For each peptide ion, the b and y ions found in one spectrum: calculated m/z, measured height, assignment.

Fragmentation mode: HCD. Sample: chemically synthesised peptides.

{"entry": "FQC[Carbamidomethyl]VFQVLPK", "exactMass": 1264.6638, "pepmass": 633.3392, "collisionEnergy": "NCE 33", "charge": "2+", "ms2": [[147.1128, 13.9, "y1"], [244.1656, 100.0, "y2"], [276.1343, 79.1, "b2"], [357.2496, 27.3, "y3"], [436.1649, 23.7, "b3"], [456.3181, 10.7, "y4"], [535.2333, 26.1, "b4"], [559.8050, 1.2, "y9 2+"], [584.3766, 11.2, "y5"], [682.3018, 3.0, "b5"], [731.4450, 38.4, "y6"], [810.3604, 2.4, "b6"], [830.5134, 19.5, "y7"], [909.4287, 2.6, "b7"], [990.5441, 66.7, "y8"], [1118.6027, 2.4, "y9"]]}

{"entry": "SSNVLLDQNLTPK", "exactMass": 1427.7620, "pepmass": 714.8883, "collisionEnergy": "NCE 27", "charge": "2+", "ms2": [[147.1128, 3.8, "y1"], [175.0713, 4.2, "b2"], [244.1656, 46.9, "y2"], [289.1143, 38.5, "b3"], [345.2133, 28.9, "y3"], [388.1827, 53.0, "b4"], [458.2973, 2.5, "y4"], [501.2667, 22.0, "b5"], [521.3006, 1.6, "y9 2+"], [570.8348, 0.6, "y10 2+"], [572.3402, 5.2, "y5"], [614.3508, 8.5, "b6"], [627.8563, 0.5, "y11 2+"], [700.3988, 13.0, "y6"], [729.3777, 1.5, "b7"], [815.4258, 57.0, "y7"], [857.4363, 1.4, "b8"], [928.5098, 86.2, "y8"], [971.4792, 1.9, "b9"], [1041.5939, 100.0, "y9"], [1084.5634, 5.5, "b10"], [1140.6624, 11.7, "y10"], [1185.6110, 3.2, "b11"], [1254.7052, 2.2, "y11"]]}

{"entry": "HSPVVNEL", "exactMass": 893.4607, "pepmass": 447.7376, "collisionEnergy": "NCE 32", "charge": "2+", "ms2": [[132.1019, 30.3, "y1"], [211.1133, 0.7, "b4 2+"], [225.0982, 62.0, "b2"], [260.6476, 1.4, "b5 2+"], [261.1445, 2.3, "y2"], [317.6690, 0.6, "b6 2+"], [322.1510, 3.6, "b3"], [382.1903, 1.4, "b7 2+"], [421.2194, 100.0, "b4"], [520.2878, 31.2, "b5"], [634.3307, 30.1, "b6"], [763.3734, 9.2, "b7"]]}

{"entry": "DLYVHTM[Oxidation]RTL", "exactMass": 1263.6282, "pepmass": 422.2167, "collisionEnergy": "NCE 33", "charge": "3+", "ms2": [[132.1019, 19.1, "y1"], [229.1183, 12.7, "b2"], [233.1496, 1.7, "y2"], [319.1705, 1.0, "y5 2+"], [387.7000, 100.0, "y6 2+"], [389.2507, 3.6, "y3"], [437.2342, 29.4, "y7 2+"], [518.7659, 27.1, "y8 2+"], [536.2861, 5.8, "y4"], [637.3338, 28.2, "y5"], [774.3927, 15.2, "y6"], [873.4611, 0.9, "y7"]]}

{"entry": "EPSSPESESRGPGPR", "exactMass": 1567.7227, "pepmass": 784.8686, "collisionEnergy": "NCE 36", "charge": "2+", "ms2": [[175.1190, 3.2, "y1"], [227.1026, 6.9, "b2"], [272.1717, 3.2, "y2"], [314.1347, 2.7, "b3"], [363.7039, 4.6, "y7 2+"], [401.1667, 0.9, "b4"], [426.2459, 4.9, "y4"], [471.7412, 9.6, "y9 2+"], [483.2674, 12.7, "y5"], [584.7889, 12.5, "y11 2+"], [628.3049, 7.9, "y12 2+"], [671.8209, 8.1, "y13 2+"], [720.3473, 100.0, "y14 2+"], [726.4006, 6.3, "y7"], [942.4752, 1.6, "y9"], [1086.4698, 1.4, "b10"], [1168.5706, 4.3, "y11"], [1342.6345, 1.2, "y13"]]}

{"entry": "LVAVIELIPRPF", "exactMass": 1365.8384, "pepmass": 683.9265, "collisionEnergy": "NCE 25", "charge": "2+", "ms2": [[166.0863, 18.9, "y1"], [213.1598, 38.0, "b2"], [263.1390, 30.2, "y2"], [284.1969, 51.4, "b3"], [383.2653, 33.7, "b4"], [516.2929, 100.0, "y4"], [625.3920, 13.2, "b6"], [629.3770, 36.4, "y5"], [738.4760, 20.9, "b7"], [742.4610, 38.0, "y6"], [871.5036, 64.6, "y7"], [984.5877, 80.4, "y8"], [1083.6561, 15.5, "y9"], [1154.6932, 24.9, "y10"]]}

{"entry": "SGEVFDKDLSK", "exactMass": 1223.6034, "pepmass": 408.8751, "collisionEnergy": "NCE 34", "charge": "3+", "ms2": [[145.0608, 69.8, "b2"], [147.1128, 54.0, "y1"], [234.1448, 64.9, "y2"], [274.1034, 35.8, "b3"], [295.6790, 4.5, "y5 2+"], [347.2289, 47.3, "y3"], [353.1925, 10.8, "y6 2+"], [426.7267, 54.0, "y7 2+"], [462.2558, 62.1, "y4"], [476.2609, 21.7, "y8 2+"], [569.2930, 9.6, "y10 2+"], [590.3508, 60.1, "y5"], [705.3777, 83.4, "y6"], [852.4462, 100.0, "y7"], [878.3890, 3.4, "b8"], [951.5146, 15.4, "y8"], [991.4731, 1.1, "b9"]]}

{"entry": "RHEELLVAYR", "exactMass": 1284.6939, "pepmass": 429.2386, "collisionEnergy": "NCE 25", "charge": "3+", "ms2": [[147.5873, 1.3, "b2 2+"], [175.1190, 6.6, "y1"], [205.1133, 0.9, "y3 2+"], [212.1086, 4.0, "b3 2+"], [254.6475, 8.2, "y4 2+"], [276.6299, 32.0, "b4 2+"], [294.1673, 6.3, "b2"], [311.1896, 3.0, "y5 2+"], [333.1719, 45.5, "b5 2+"], [338.1823, 12.9, "y2"], [367.7316, 0.4, "y6 2+"], [389.7140, 14.1, "b6 2+"], [409.2194, 69.3, "y3"], [423.2099, 4.5, "b3"], [439.2481, 3.4, "b7 2+"], [474.7667, 0.8, "b8 2+"], [508.2878, 100.0, "y4"], [552.2525, 41.8, "b4"], [621.3719, 38.1, "y5"], [665.3365, 73.7, "b5"], [734.4559, 7.4, "y6"], [778.4206, 29.8, "b6"], [863.4985, 1.3, "y7"], [877.4890, 1.2, "b7"], [992.5411, 0.3, "y8"]]}

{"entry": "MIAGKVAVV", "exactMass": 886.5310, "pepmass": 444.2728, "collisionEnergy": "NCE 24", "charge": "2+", "ms2": [[118.0863, 11.4, "y1"], [245.1318, 33.8, "b2"], [316.1689, 3.4, "b3"], [336.1991, 1.5, "b7 2+"], [373.1904, 0.5, "b4"], [378.7525, 4.0, "y8 2+"], [385.7333, 3.1, "b8 2+"], [387.2602, 0.7, "y4"], [501.2854, 0.8, "b5"], [515.3552, 1.0, "y5"], [572.3766, 12.1, "y6"], [600.3538, 1.7, "b6"], [643.4138, 100.0, "y7"], [671.3909, 9.7, "b7"], [756.4978, 12.2, "y8"], [770.4593, 12.2, "b8"]]}